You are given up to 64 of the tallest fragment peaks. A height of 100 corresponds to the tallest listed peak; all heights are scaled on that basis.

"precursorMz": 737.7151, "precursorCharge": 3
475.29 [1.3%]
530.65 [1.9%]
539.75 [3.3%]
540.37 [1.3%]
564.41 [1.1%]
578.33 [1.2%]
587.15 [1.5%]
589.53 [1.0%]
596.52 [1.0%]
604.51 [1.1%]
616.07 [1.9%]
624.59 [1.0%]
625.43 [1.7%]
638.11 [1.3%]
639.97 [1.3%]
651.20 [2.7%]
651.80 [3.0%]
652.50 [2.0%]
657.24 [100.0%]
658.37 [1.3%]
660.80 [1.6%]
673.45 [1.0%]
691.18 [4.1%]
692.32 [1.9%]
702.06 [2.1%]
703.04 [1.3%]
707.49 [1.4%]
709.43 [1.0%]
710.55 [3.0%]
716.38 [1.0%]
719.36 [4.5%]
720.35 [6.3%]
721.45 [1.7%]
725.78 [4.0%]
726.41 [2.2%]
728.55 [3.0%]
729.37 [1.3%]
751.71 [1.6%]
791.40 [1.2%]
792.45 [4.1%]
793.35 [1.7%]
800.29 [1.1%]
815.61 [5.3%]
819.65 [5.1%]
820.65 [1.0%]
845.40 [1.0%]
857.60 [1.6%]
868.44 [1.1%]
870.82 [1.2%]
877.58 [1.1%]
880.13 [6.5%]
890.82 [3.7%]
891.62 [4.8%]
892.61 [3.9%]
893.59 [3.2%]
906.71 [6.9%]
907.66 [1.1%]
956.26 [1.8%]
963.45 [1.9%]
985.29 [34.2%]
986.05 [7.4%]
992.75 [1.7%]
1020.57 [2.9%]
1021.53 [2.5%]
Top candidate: EIPIEQRDPLEVTSFYFK
Match confidence: 0.99
Mods: none | Molecular formula: C103H155N23O31 | Theoretical neutral mass: 2210.1259 Da | Precursor mass error: -1.1 ppm | Intensity explained: 58% | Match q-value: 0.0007 | Precursor neutral mass: 2210.123 Da
Peak labels:
475.29 [1.3%] (none)
530.65 [1.9%] (none)
539.75 [3.3%] (b9^2+)
540.37 [1.3%] (none)
564.41 [1.1%] (none)
578.33 [1.2%] (none)
587.15 [1.5%] (none)
589.53 [1.0%] (none)
596.52 [1.0%] (none)
604.51 [1.1%] (none)
616.07 [1.9%] (none)
624.59 [1.0%] (none)
625.43 [1.7%] (none)
638.11 [1.3%] (none)
639.97 [1.3%] (none)
651.20 [2.7%] (none)
651.80 [3.0%] (none)
652.50 [2.0%] (none)
657.24 [100.0%] (y16^3+)
658.37 [1.3%] (none)
660.80 [1.6%] (none)
673.45 [1.0%] (none)
691.18 [4.1%] (none)
692.32 [1.9%] (none)
702.06 [2.1%] (none)
703.04 [1.3%] (none)
707.49 [1.4%] (none)
709.43 [1.0%] (none)
710.55 [3.0%] (none)
716.38 [1.0%] (none)
719.36 [4.5%] (none)
720.35 [6.3%] (none)
721.45 [1.7%] (none)
725.78 [4.0%] (none)
726.41 [2.2%] (none)
728.55 [3.0%] (none)
729.37 [1.3%] (none)
751.71 [1.6%] (none)
791.40 [1.2%] (none)
792.45 [4.1%] (y6)
793.35 [1.7%] (y6 isotope)
800.29 [1.1%] (none)
815.61 [5.3%] (y13^2+)
819.65 [5.1%] (none)
820.65 [1.0%] (none)
845.40 [1.0%] (none)
857.60 [1.6%] (none)
868.44 [1.1%] (none)
870.82 [1.2%] (none)
877.58 [1.1%] (none)
880.13 [6.5%] (y14^2+)
890.82 [3.7%] (none)
891.62 [4.8%] (y7)
892.61 [3.9%] (none)
893.59 [3.2%] (none)
906.71 [6.9%] (none)
907.66 [1.1%] (none)
956.26 [1.8%] (none)
963.45 [1.9%] (none)
985.29 [34.2%] (y16^2+)
986.05 [7.4%] (none)
992.75 [1.7%] (none)
1020.57 [2.9%] (y8)
1021.53 [2.5%] (none)

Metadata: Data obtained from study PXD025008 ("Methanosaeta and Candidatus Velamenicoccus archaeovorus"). Sample conditions: run type: fraction series; organism: Methanosaeta and Candidatus Velamenicoccus archaeovorus (enrichment culture); material: cells; medium: methanogenic medium with limonene as carbon source; extract: 10 000 S pellet (10kS cells); fraction: gel slice 02. Digestion of the proteins employed trypsin. Spectra from LTQ Orbitrap Velos, fragmentation method CID. Expect fragment mass errors of up to 0.5 m/z.